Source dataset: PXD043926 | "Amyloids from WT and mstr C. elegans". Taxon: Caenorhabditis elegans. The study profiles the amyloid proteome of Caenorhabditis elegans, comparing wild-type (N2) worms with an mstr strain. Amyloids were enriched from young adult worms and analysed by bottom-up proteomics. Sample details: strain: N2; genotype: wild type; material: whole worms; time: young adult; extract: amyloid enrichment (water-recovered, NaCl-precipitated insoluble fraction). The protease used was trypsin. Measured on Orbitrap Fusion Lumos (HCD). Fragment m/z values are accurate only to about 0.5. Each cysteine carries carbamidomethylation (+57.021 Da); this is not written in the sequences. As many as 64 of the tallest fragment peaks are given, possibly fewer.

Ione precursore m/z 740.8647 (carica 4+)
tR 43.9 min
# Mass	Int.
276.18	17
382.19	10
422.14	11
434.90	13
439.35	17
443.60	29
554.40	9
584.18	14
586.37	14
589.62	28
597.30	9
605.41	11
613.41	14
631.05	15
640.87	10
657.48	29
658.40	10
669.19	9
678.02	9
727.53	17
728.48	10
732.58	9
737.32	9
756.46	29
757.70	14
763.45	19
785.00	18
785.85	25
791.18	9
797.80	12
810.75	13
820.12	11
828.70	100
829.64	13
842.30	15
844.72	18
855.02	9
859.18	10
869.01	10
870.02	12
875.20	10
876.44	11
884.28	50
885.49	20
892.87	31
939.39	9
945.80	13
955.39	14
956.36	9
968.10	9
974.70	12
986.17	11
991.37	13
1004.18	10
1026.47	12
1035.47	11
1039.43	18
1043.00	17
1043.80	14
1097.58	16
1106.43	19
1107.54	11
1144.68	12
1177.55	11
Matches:
* FKLMQDLDDAQSDVEKAAAQVAFYEK	99%
PTMs: none | Formula: C131H202N32O44S | Calculated monoisotopic mass: 2959.4273 Da | Precursor mass error: +0.8 ppm | Species: Caenorhabditis elegans
Annotated peaks:
| m/z | ion |
|---|---|
| 439.35 | y3+ |
| 586.37 | y4+ |
| 756.46 | y6+ |
| 884.28 | y7+ |
| 955.39 | y8+ |
| 1026.47 | y9+ |
| 1097.58 | y10+ |
| 678.02 | y12++ |
| 727.53 | y13++ |
| 785.00 | y14++ |
| 828.70 | y15++ |
| 892.87 | y16++ |
| 1043.00 | y19++ |
| 763.45 | b6+ |
| 382.19 | b6++ |
| 876.44 | b7+ |
| 991.37 | b8+ |
| 1106.43 | b9+ |
| 1177.55 | b10+ |
| 968.10 | b17++ |
| 276.18 | y2+ or b2+ |
| 657.48 | y5+ or y18+++ |
| 956.36 | y8+ isotope |
| 1107.54 | b9+ isotope |